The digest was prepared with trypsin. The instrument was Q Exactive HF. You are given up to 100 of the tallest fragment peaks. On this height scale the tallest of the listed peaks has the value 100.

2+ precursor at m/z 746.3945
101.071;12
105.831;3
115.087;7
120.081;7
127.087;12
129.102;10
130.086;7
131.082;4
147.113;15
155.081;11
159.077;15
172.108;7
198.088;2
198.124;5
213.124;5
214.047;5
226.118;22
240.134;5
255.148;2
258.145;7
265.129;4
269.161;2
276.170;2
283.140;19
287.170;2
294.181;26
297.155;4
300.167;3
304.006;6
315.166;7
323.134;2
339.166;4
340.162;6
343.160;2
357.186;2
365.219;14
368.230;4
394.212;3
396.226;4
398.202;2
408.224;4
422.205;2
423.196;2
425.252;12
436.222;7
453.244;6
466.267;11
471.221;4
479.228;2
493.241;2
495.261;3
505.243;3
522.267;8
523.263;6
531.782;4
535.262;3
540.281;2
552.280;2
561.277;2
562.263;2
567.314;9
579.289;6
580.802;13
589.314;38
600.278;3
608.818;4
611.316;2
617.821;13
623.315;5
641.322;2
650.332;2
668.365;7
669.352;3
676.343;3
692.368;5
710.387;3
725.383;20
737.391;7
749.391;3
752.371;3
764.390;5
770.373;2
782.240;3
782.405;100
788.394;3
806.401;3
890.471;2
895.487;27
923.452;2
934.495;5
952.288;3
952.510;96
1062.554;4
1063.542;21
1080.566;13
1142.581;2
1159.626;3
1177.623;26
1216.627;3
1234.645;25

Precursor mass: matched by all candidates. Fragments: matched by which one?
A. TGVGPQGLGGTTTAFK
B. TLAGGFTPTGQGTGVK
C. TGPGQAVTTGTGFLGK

The answer is A.

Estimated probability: 99%
What each peak is:
- y8, 782.405
- y10, 952.510
- y12²⁺, 589.314
- y9, 895.487
- y2, 294.181
- y12, 1177.623
- y13, 1234.645
- int PQ, 226.118
- y11-NH3, 1063.542
- y7, 725.383
- int GPQ, 283.140
- b2, 159.077
- y1, 147.113
- y3, 365.219
- y12-NH3²⁺, 580.802
- y13²⁺, 617.821
- y11, 1080.566
- imm Q, 101.071
- int GP-CO, 127.087
- y4, 466.267
- int GP, 155.081
- y1-H2O, 129.102
- y5, 567.314
- b6-H2O, 522.267
- b3, 258.145
- imm F, 120.081
- y6, 668.365
- prec-H2O²⁺, 737.391
- b4, 315.166
- y1-NH3, 130.086
- int GPQG, 340.162
- int PQGLG, 453.244
- b7-H2O, 579.289
- y8-H2O, 764.390
- int PQ-CO, 198.124
- b8-H2O, 692.368
- y10-H2O, 934.495
- b3-H2O, 240.134
- y11-H2O²⁺, 531.782
- b4-H2O, 297.155
- int PQGL, 396.226
- a2, 131.082
- y11-H2O, 1062.554
- y13-H2O²⁺, 608.818
- y13-H2O, 1216.627
- b8, 710.387
- b5-H2O, 394.212
- b9-H2O, 749.391
- y2-H2O, 276.170
- a4, 287.170
- b6, 540.281